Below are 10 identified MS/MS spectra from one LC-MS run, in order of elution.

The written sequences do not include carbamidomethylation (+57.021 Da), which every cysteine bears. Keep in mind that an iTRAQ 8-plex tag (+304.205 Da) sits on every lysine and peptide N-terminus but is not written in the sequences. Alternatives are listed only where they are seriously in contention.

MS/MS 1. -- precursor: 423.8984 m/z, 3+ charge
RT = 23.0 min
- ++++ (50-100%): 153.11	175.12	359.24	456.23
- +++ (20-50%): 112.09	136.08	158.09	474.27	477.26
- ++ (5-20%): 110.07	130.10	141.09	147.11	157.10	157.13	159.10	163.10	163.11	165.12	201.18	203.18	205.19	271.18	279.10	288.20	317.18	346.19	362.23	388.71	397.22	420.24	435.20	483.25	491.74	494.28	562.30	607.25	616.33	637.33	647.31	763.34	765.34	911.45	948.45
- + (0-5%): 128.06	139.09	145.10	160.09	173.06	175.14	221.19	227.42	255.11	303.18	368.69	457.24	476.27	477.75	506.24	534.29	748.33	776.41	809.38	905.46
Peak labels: 456.23 is b5^2+, 175.12 is y1, 359.24 is y3, 136.08 is immonium Y, 474.27 is y4, 112.09 is immonium R-NH3, 158.09 is y1-NH3, 477.26 is b2, 637.33 is y5, 397.22 is y6^2+, 362.23 is b1, 491.74 is b6^2+, 317.18 is b3^2+, 271.18 is y2-NH3, 388.71 is y6-NH3^2+, 616.33 is b3-NH3, 288.20 is y2, 911.45 is b5, 435.20 is internal DRY, 776.41 is y6-NH3, 457.24 is y4-NH3
Leading candidate: GDRYDALR
ID confidence: 99%

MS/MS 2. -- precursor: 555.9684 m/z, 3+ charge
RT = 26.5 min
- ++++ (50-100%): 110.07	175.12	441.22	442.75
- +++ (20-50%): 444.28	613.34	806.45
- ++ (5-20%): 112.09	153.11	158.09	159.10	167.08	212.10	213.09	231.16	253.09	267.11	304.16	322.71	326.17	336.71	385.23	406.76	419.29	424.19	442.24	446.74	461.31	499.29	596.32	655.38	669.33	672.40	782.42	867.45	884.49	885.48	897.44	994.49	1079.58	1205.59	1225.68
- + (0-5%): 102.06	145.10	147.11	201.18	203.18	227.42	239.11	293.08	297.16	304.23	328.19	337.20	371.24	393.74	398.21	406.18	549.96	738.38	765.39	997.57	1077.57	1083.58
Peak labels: 442.75 is b5^2+, 110.07 is immonium H, 441.22 is y3, 175.12 is y1, 613.34 is b8^2+, 782.42 is y6, 884.49 is b5, 499.29 is b6^2+, 669.33 is y5, 112.09 is immonium R-NH3, 424.19 is y3-NH3, 1225.68 is b8, 655.38 is b3-NH3, 213.09 is internal PD, 994.49 is y8, 212.10 is internal PN, 336.71 is b3^2+, 267.11 is internal HE, 231.16 is b1^2+, 672.40 is b3, 385.23 is b4^2+, 461.31 is b1, 1205.59 is y10, 158.09 is y1-NH3, 897.44 is y7, 867.45 is b5-NH3, 304.16 is y2, 328.19 is b3-NH3^2+, 997.57 is b6, 239.11 is internal HE-CO, 102.06 is immonium E, 765.39 is y6-NH3, 549.96 is p-H2O^3+
Leading candidate: RPNPDILDHER
ID confidence: 99%

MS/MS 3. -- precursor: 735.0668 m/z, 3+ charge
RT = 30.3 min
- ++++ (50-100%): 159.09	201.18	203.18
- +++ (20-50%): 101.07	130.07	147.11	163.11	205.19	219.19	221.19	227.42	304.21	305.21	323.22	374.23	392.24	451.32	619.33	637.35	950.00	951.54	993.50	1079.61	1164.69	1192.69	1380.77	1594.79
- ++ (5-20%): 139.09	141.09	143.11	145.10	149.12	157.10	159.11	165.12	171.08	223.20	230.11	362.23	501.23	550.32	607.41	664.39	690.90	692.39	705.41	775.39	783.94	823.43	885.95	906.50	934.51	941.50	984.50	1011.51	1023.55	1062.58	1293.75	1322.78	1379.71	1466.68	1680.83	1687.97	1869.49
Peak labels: 159.09 is immonium W, 392.24 is b1, 637.35 is b4, 951.54 is y5, 1380.77 is y9, 304.21 is y2^2+, 451.32 is y1, 1192.69 is y7, 305.21 is whole tag, 101.07 is immonium Q, 993.50 is b7-H2O, 1079.61 is y6, 619.33 is b4-H2O, 1011.51 is b7, 783.94 is y10^2+, 607.41 is y2, 1293.75 is y8, 1062.58 is y6-NH3, 934.51 is y5-NH3, 705.41 is y3-NH3, 690.90 is y9^2+, 823.43 is b5, 550.32 is b3, 906.50 is y13^2+
Leading candidate: STGSWSTLQTQDRK
ID confidence: 99%

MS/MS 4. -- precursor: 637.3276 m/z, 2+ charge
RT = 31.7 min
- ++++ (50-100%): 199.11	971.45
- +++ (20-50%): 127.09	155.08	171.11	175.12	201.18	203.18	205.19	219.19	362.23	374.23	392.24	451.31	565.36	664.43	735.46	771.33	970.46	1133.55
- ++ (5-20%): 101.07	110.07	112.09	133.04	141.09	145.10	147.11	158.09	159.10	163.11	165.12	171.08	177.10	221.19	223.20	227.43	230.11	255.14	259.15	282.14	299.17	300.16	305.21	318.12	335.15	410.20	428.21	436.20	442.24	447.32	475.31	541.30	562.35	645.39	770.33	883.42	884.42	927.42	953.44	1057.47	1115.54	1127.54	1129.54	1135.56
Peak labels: 175.12 is y1, 392.24 is b1, 318.12 is y2-NH3, 436.20 is y3, 562.35 is b3, 158.09 is y1-NH3, 305.21 is whole tag, 112.09 is immonium R-NH3, 335.15 is y2, 133.04 is immonium C(cam)
Leading candidate: SIGFETCR
ID confidence: 90%

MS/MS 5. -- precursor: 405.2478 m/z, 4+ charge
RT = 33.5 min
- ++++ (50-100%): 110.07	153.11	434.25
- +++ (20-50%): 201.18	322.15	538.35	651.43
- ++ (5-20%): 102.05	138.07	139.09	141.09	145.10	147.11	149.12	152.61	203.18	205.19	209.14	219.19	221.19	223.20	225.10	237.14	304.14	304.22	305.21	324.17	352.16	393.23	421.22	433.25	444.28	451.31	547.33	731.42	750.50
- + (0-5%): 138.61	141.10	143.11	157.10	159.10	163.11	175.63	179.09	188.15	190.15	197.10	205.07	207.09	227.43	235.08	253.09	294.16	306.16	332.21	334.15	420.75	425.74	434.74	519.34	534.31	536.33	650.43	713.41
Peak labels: 434.25 is b1, 110.07 is immonium H, 651.43 is y3, 538.35 is y2, 322.15 is internal PSH, 304.14 is internal PSH-H2O, 451.31 is y1, 750.50 is y4, 102.05 is immonium E, 421.22 is internal PSHV, 547.33 is b2, 444.28 is y5^2+, 731.42 is b4, 713.41 is b4-H2O, 425.74 is b5-H2O^2+, 434.74 is b5^2+, 536.33 is y7^2+, 519.34 is a2
Leading candidate: EIPSHVLSK
ID confidence: 99%

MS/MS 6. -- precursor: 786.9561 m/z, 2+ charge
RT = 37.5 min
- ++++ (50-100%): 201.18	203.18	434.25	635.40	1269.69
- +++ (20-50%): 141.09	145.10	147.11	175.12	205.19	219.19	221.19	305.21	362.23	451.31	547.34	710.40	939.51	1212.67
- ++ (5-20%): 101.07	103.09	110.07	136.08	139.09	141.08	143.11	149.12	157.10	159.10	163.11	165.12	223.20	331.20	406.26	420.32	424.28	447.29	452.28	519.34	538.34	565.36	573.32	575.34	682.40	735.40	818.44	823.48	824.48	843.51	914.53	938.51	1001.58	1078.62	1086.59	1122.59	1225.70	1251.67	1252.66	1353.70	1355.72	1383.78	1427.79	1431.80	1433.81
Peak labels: 434.25 is b1, 635.40 is y3, 547.34 is b2, 710.40 is b3, 451.31 is y1, 305.21 is whole tag, 938.51 is b5, 136.08 is immonium Y, 682.40 is a3, 519.34 is a2, 406.26 is a1, 823.48 is b4, 1122.59 is b7, 538.34 is y2
Leading candidate: ELYIDPSK
ID confidence: 99%

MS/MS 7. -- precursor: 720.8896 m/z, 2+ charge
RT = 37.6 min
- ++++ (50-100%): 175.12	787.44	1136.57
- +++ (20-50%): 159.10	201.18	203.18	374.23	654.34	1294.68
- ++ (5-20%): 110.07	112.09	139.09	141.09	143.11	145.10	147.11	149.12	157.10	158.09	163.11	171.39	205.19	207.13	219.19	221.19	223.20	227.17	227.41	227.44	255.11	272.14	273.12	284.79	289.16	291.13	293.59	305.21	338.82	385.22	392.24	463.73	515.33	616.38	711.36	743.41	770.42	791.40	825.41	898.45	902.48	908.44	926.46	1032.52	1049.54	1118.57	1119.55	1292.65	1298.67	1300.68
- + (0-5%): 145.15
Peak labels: 787.44 is y7, 175.12 is y1, 654.34 is b3, 272.14 is y2-NH3, 1049.54 is y9, 392.24 is b1, 926.46 is b6, 902.48 is y8, 825.41 is b5, 908.44 is b6-H2O, 112.09 is immonium R-NH3, 770.42 is y7-NH3, 385.22 is y3-NH3, 616.38 is y5, 711.36 is b4, 1032.52 is y9-NH3, 515.33 is y4, 158.09 is y1-NH3, 255.11 is internal GNT-H2O, 273.12 is internal GNT, 289.16 is y2, 227.17 is internal LL
Leading candidate: SFDGNTLLNR
ID confidence: 99%

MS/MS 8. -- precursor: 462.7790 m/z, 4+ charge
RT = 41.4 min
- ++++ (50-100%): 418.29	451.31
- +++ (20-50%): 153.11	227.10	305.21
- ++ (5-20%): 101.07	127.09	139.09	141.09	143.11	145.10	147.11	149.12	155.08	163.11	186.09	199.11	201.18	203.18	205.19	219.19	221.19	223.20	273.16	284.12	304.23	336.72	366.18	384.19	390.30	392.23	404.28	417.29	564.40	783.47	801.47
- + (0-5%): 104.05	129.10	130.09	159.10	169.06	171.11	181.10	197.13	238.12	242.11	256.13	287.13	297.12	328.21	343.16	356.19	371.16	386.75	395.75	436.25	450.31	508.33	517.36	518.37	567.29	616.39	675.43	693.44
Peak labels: 418.29 is b1, 451.31 is y1, 305.21 is whole tag, 564.40 is y2, 384.19 is internal PTGQ, 801.47 is b5, 390.30 is a1, 284.12 is internal GPE, 101.07 is immonium Q, 675.43 is y3-H2O, 693.44 is y3, 256.13 is internal PTG, 238.12 is internal PTG-H2O, 287.13 is internal TGQ, 386.75 is y4-H2O^2+, 395.75 is y4^2+, 616.39 is b3
Leading candidate: LPTGQISGPEIK
ID confidence: 99%

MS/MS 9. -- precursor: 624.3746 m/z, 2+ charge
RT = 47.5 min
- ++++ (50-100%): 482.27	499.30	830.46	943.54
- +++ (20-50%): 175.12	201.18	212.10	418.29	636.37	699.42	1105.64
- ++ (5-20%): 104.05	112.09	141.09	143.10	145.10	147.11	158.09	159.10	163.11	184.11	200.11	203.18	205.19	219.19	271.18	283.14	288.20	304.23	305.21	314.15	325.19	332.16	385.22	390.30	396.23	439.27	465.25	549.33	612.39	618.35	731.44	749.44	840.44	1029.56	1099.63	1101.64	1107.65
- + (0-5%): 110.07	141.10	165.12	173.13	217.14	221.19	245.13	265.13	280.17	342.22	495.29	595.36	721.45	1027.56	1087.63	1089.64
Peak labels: 830.46 is y7, 499.30 is y4, 482.27 is y4-NH3, 175.12 is y1, 212.10 is internal PN, 418.29 is b1, 699.42 is y6, 636.37 is b3, 325.19 is internal IPN, 618.35 is b3-H2O, 612.39 is y5, 385.22 is y3-NH3, 549.33 is b2, 390.30 is a1, 271.18 is y2-NH3, 314.15 is internal MSI-H2O, 332.16 is internal MSI, 749.44 is b4, 184.11 is internal PN-CO, 731.44 is b4-H2O, 288.20 is y2, 158.09 is y1-NH3, 112.09 is immonium R-NH3, 104.05 is immonium M, 721.45 is a4, 595.36 is y5-NH3
Leading candidate: IMSIPNLR
ID confidence: 99%

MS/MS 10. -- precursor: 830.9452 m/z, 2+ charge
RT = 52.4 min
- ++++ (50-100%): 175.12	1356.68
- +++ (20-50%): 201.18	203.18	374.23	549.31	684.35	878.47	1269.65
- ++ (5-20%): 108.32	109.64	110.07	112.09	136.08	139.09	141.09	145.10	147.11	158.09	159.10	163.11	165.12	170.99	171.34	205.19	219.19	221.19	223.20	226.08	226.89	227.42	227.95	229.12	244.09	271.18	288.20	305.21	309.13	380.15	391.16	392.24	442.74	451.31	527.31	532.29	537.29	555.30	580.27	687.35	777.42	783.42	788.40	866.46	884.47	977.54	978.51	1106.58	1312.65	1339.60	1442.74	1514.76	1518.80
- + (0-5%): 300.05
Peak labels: 1356.68 is b9-NH3, 175.12 is y1, 684.35 is b3, 1269.65 is y10, 549.31 is y4, 878.47 is y7, 392.24 is b1, 1106.58 is y9, 977.54 is y8, 777.42 is y6, 136.08 is immonium Y, 158.09 is y1-NH3, 884.47 is b5, 288.20 is y2, 532.29 is y4-NH3, 866.46 is b5-H2O, 527.31 is a2, 112.09 is immonium R-NH3, 537.29 is b2-H2O, 783.42 is b4, 391.16 is internal ENF, 271.18 is y2-NH3, 244.09 is internal EN, 226.08 is internal EN-H2O, 229.12 is internal EV
Leading candidate: SYEVTVENFLR
ID confidence: 99%

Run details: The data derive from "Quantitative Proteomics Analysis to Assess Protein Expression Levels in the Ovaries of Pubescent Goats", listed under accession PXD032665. The analysed material came from Capra hircus. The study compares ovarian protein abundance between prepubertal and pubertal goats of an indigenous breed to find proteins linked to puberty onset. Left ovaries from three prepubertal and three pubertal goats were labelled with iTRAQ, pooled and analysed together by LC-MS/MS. Sample details: strain: Anhui white goat; material: ovary; itraq mix: prepubertal and pubertal ovaries. Proteolysis was carried out with trypsin. For these measurements the instrument was Q Exactive HF.